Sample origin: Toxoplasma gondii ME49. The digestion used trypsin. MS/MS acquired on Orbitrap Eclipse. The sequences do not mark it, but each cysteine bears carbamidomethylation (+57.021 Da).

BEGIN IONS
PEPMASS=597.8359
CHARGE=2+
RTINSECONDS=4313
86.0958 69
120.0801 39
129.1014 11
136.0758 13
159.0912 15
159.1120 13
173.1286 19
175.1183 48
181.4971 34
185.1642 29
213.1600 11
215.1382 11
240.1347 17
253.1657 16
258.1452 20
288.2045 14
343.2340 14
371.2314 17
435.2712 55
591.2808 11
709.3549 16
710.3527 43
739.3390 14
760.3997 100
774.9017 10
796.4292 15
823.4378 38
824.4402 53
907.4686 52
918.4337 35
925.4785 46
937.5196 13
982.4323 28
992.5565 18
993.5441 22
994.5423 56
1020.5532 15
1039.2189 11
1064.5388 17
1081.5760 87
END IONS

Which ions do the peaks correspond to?
y1 at 175.12; y2 at 288.20; y3 at 435.27; y6 at 796.43; y7 at 925.48; y8 at 1081.58; b6 at 760.40; b7 at 907.47; b8 at 1020.55; b2-NH3 at 253.17; a8 at 992.56; immonium L/I at 86.10; immonium F at 120.08

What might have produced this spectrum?
LREVFDFIR 0.99

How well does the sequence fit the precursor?
Against the calculated m/z of 597.8351, the error is +1.3 ppm.

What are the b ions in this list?
b6, b7 and b8.